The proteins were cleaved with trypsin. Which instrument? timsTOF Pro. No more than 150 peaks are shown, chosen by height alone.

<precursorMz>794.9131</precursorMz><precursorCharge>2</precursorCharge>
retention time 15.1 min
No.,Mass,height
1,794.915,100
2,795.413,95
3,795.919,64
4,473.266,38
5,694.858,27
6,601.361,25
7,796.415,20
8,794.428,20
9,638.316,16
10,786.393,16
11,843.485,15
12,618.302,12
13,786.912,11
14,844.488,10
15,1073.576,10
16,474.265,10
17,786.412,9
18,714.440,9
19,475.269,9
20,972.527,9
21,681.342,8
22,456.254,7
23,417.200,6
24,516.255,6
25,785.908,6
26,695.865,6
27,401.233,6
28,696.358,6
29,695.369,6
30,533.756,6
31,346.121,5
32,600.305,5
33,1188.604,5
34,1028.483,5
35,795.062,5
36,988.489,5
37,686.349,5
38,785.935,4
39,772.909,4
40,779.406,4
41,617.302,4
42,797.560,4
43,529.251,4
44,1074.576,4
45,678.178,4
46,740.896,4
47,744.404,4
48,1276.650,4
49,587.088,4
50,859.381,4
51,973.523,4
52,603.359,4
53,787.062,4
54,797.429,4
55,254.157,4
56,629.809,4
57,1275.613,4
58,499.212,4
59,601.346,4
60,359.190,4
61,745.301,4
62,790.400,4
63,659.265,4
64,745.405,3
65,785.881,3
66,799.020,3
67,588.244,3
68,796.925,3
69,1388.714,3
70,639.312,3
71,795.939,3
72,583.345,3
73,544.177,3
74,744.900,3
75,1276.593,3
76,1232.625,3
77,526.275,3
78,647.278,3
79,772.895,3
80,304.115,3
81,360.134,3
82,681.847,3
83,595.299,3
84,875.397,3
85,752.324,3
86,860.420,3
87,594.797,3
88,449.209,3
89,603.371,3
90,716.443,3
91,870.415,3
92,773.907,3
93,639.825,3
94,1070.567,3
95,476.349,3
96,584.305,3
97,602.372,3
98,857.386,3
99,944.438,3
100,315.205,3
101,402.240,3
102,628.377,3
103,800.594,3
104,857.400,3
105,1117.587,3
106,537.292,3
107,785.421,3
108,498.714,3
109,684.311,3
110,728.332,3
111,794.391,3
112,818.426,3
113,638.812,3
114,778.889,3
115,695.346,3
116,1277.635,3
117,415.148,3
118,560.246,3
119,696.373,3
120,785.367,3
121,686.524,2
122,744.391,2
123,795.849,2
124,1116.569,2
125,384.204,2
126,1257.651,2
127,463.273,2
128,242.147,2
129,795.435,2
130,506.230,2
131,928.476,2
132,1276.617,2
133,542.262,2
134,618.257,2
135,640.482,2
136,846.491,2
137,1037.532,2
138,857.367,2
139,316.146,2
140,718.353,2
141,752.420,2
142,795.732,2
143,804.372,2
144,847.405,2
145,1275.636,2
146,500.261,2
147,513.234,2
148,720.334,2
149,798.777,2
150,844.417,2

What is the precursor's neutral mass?
Result 1587.812 Da; calc: (m/z − 1.00728) × 2.

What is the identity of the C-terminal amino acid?
That is lysine (K).

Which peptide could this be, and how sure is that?
TVISDTEEIKPQTK
Certainty: very high, 98%

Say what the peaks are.
316.146 is int ISD, 346.121 is int DTE, 359.190 is y3-NH3, 401.233 is b4, 402.240 is b4+i, 473.266 is y4, 474.265 is y4+i, 516.255 is b5, 537.292 is y9(2+), 583.345 is y5-H2O, 594.797 is y10(2+), 595.299 is y10(2+)+i, 601.361 is y5, 617.302 is b6, 629.809 is y11-NH3(2+), 638.316 is y11(2+), 638.812 is y11(2+)+i, 639.312 is y11(2+)+2i, 686.349 is y12-NH3(2+), 694.858 is y12(2+), 714.440 is y6, 728.332 is b7-H2O, 744.404 is y13(2+), 744.900 is y13(2+)+i, 745.405 is y13(2+)+2i, 785.908 is p-H2O(2+), 786.412 is p-NH3(2+), 786.912 is p-NH3(2+)+i, 794.915 is p(2+), 795.413 is p(2+)+i, 843.485 is y7, 844.488 is y7+i, 857.386 is b8-H2O, 875.397 is b8, 972.527 is y8, 973.523 is y8+i, 988.489 is b9, 1073.576 is y9, 1074.576 is y9+i, 1116.569 is b10, 1188.604 is y10, 1275.636 is y11, 1388.714 is y12

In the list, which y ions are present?
y4, y5, y6, y7, y8, y9, y10, y11, y12 and y13.

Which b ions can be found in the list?
b4, b5, b6, b8, b9 and b10.

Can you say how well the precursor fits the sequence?
-15.0 ppm, based on a calculated m/z of 794.9251.

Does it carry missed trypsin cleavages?
Zero.